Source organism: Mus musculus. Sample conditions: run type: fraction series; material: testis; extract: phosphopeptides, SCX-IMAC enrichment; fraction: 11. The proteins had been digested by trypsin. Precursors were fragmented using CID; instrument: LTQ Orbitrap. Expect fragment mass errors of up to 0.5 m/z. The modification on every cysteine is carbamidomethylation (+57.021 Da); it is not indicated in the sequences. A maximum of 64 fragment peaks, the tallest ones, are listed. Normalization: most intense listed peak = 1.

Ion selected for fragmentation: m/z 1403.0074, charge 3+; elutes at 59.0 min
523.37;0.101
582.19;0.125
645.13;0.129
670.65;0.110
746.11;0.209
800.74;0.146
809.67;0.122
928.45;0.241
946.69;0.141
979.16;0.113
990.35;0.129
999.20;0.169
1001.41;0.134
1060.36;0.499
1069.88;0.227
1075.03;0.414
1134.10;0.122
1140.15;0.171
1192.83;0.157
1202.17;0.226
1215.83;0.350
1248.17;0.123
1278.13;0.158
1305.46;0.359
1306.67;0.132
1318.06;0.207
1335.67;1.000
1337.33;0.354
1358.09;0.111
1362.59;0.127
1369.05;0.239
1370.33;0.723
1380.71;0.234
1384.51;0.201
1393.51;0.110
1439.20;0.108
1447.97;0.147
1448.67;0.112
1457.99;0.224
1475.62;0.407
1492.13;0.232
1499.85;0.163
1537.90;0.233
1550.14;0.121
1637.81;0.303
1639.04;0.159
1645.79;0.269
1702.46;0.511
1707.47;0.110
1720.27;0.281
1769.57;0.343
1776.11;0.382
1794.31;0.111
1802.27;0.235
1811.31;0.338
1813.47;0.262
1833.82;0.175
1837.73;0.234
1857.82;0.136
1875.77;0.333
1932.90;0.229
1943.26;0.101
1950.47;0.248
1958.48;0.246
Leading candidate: AANSLEAFIFETQDKLYQPEYQEVSTEEQREEISGK (90%)
Calculated monoisotopic mass: 4205.9917 Da; Cleavages seen: 12 of 35; Species: Mus musculus; Neutral mass: 4206.000 Da; Residues whose order the peaks leave open: A1-S4, F10-Q13, K15-Q18, P19-S25, T26-E28, Q29-E31, E32-K36
Assignments: 946.69 -> y8 | 1305.46 -> y11 | 1069.88 -> y18++ | 1335.67 -> y22++ | 1393.51 -> y23++ | 1645.79 -> y27++ | 1702.46 -> y28++ | 1776.11 -> y29++ | 1811.31 -> y30++ | 1875.77 -> y31++ | 1932.90 -> y32++ | 1537.90 -> b14 | 1837.73 -> b31++ | 928.45 -> y8-H2O | 1075.03 -> b19-H2O++